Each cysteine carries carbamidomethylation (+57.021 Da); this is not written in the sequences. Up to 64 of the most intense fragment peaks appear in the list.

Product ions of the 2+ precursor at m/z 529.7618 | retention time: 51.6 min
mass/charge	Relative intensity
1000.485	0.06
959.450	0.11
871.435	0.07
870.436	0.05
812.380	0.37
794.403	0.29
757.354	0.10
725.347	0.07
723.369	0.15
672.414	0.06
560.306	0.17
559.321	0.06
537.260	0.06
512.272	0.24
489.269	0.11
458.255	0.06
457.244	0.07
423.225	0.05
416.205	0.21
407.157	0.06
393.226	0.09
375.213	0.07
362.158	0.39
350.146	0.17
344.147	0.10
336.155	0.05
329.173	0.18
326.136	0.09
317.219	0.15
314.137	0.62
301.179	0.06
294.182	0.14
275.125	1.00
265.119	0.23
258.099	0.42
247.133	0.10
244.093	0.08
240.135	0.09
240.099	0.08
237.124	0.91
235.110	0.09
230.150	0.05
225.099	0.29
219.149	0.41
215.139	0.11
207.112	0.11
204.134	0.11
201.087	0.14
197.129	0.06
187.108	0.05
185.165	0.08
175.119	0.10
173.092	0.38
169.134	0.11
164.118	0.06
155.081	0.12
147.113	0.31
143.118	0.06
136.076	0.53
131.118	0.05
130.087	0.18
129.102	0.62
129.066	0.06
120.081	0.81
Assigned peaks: {"147.11": "y(1) +K", "204.13": "y(2) +G", "317.22": "y(3) +L", "489.27": "y(5) +GD", "560.31": "y(6) +A", "723.37": "y(7) +Y", "794.40": "y(8) +A", "265.12": "b(2) +TY", "336.16": "b(3) +A", "129.10": "y(1)-18", "130.09": "y(1)-17", "187.11": "y(2)-17", "237.12": "a(2)", "244.09": "internal AGD", "407.16": "internal YAGD", "136.08": "imm. Y"}
Assignment: TYAYAGDLGK
Conf.: 99%
Could also be: none in contention
Monoisotopic mass: 1057.5080 Da
Mass error: +1.0 ppm
Bond coverage: 7 of 9
Observed mass: 1057.509 Da
Order not fixed by the main ion series: T1-Y2, G6-D7

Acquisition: This one is from Bombyx mori. Recorded for this sample: material: whole animal; time: egg, freshly laid (white); stage: egg. Proteolysis was carried out with trypsin. Which instrument and fragmentation? Orbitrap Exploris 480 and HCD.